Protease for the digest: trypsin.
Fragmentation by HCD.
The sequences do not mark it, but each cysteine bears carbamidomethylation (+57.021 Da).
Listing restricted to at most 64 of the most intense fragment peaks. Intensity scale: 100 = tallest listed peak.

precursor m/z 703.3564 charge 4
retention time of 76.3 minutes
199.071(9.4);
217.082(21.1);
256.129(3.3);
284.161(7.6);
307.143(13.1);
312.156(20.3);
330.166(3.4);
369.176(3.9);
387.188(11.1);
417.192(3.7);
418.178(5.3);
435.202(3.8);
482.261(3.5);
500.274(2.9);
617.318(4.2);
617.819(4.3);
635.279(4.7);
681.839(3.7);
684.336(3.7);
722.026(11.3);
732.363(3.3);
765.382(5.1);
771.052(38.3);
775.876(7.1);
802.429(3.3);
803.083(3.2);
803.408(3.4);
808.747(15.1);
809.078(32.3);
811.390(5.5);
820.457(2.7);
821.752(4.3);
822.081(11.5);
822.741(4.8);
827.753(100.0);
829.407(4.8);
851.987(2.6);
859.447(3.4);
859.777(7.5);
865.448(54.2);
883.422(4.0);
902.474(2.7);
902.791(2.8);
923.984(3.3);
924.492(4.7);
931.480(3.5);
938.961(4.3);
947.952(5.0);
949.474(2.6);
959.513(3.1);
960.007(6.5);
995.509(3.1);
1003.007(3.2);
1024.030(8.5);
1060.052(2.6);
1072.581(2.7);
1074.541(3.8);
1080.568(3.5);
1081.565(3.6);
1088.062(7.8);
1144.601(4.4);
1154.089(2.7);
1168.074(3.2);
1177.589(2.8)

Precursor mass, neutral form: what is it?
It is 2809.396 Da, since (m/z − 1.00728) × 4 gives that value.

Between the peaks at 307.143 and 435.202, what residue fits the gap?
They sit 128.059 apart, and that matches glutamine (Q) (residue mass 128.059).

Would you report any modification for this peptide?
No, none to report.

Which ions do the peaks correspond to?
307.143: y2, 435.202: y3, 635.279: y5, 617.318: y10²⁺, 681.839: y11²⁺, 732.363: y12²⁺, 775.876: y13²⁺, 811.390: y14²⁺, 883.422: y16²⁺, 947.952: y17²⁺, 684.336: y18³⁺, 722.026: y19³⁺, 771.052: y20³⁺, 808.747: y21³⁺, 827.753: y22³⁺, 865.448: y23³⁺, 217.082: b2, 330.166: b3, 387.188: b4, 500.274: b5, 417.192: y3-H2O, 418.178: y3-NH3, 199.071: b2-H2O, 312.156: b3-H2O, 369.176: b4-H2O, 482.261: b5-H2O, 617.819: y10²⁺ 13C, 809.078: y21³⁺ 13C

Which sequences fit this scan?
DTLGLFLREGSASTEVLRTEAEQCK
Conf.: 99%

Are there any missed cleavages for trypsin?
2 skipped, after R8 and R18.

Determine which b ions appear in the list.
b2, b3, b4 and b5.

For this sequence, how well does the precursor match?
Against the calculated m/z of 703.3552, the error is +1.7 ppm.

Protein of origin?
U5 small nuclear ribonucleoprotein 200 kDa helicase (SNRNP200, O75643), residues 746 to 770.